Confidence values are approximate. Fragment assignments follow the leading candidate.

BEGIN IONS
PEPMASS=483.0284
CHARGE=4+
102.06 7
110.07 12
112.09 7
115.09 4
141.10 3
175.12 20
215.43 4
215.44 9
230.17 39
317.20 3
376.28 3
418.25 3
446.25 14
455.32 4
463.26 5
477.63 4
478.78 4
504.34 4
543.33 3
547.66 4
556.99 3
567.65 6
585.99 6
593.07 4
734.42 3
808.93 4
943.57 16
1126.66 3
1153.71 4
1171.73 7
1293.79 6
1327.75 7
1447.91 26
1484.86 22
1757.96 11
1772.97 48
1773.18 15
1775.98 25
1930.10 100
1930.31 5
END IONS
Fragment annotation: 175.12 y1, 543.33 y5, 317.20 b1, 446.25 b2, 1153.71 y9-NH3, 418.25 a2, 478.78 precursor-NH3^4+, 102.06 immonium E, 112.09 immonium R-NH3, 230.17 whole tag
Peptide call: (tmt)-SEPSEK(tmt)GGRAPLSR (good)
Theoretical neutral mass: 1928.0845 Da | Precursor error: -0.0 ppm | Protein: Microtubule-associated protein 1S (MAP1S, Q66K74) | Protein positions: 903-916 | Neutral mass: 1928.084 Da | Order not shown by the fragments: P3-R9, A10-S13

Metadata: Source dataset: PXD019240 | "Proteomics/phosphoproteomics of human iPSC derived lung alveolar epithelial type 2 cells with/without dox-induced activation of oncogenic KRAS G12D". The sample originates from Homo sapiens. Sample conditions: strain: iPSC line with NKX2-1 GFP and SFTPC tdTomato reporters; material: iPSC-derived alveolar epithelial type 2 cells; genotype: doxycycline-inducible KRAS G12D in AAVS1; extract: whole proteome; tmt mix: doxycycline vs vehicle. The peptides come from proteins digested with trypsin. Instrument for these spectra: Q Exactive HF-X. Where isotope peaks gave a fragment's charge, it was converted to its singly charged m/z.